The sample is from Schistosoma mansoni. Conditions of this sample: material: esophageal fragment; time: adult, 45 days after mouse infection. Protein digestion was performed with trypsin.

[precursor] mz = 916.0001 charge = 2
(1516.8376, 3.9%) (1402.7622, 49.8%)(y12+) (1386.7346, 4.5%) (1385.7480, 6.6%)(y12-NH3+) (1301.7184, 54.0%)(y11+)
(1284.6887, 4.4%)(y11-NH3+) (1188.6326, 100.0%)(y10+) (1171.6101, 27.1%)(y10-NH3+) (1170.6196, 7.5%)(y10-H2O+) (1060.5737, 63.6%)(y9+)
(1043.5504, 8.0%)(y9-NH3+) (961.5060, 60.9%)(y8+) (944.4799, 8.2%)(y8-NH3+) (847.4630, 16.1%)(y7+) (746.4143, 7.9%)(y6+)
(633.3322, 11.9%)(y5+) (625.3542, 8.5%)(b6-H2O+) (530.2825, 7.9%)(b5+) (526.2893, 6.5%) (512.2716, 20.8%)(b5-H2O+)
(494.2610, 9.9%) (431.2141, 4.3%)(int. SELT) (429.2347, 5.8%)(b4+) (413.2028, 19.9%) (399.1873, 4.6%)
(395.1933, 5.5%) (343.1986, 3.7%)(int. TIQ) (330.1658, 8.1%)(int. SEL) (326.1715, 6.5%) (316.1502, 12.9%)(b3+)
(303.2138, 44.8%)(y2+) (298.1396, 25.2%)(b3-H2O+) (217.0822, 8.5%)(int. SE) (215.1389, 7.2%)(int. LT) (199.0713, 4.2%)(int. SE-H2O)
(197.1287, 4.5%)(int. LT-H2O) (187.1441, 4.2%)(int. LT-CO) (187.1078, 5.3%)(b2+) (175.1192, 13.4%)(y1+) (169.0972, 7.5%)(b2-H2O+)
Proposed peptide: VSELTIQVNTLTNDKR
Certainty: 99%
Modifications: none
Chemical formula: C77H135N23O28
Mass error: +0.5 ppm
Share of listed intensity explained: 91%
Bonds covered: 12 of 15
Stretches of unproven order: V1-S2, T12-D14